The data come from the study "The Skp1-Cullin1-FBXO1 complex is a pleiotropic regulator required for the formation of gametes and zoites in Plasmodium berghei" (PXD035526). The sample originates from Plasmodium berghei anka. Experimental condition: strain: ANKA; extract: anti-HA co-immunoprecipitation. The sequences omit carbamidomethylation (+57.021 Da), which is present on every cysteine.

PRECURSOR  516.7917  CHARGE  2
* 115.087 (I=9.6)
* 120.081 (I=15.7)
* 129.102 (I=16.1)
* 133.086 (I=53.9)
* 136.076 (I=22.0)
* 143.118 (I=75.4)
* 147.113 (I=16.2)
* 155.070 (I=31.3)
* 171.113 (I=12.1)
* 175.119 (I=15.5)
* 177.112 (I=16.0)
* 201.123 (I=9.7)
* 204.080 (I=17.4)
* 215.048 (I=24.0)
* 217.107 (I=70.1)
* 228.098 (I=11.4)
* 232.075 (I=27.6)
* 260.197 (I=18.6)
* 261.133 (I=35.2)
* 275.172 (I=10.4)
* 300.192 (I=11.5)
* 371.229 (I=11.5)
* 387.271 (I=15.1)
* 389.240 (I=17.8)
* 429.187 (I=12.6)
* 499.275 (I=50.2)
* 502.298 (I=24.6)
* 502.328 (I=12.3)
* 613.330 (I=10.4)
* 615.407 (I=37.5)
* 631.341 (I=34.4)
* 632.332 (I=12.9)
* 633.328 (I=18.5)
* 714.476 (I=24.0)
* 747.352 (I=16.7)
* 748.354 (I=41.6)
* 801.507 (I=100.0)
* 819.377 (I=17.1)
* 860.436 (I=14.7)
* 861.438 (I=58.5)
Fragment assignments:
- y1 +K, 147.113
- y2 +L, 260.197
- y3 +E, 389.240
- y4 +I, 502.328
- y5 +L, 615.407
- y6 +V, 714.476
- y7 +S, 801.507
- b2 +AC, 232.075
- y1-H2O, 129.102
- y3-H2O, 371.229
- a2, 204.080
- int. SVL, 300.192
Peptide: ACSVLIELK
Chance of being right: 99%
Mods: only the fixed ones | Chemical formula: C45H81N11O14S | Calculated mass: 1031.5685 Da | Bond coverage: 7 of 8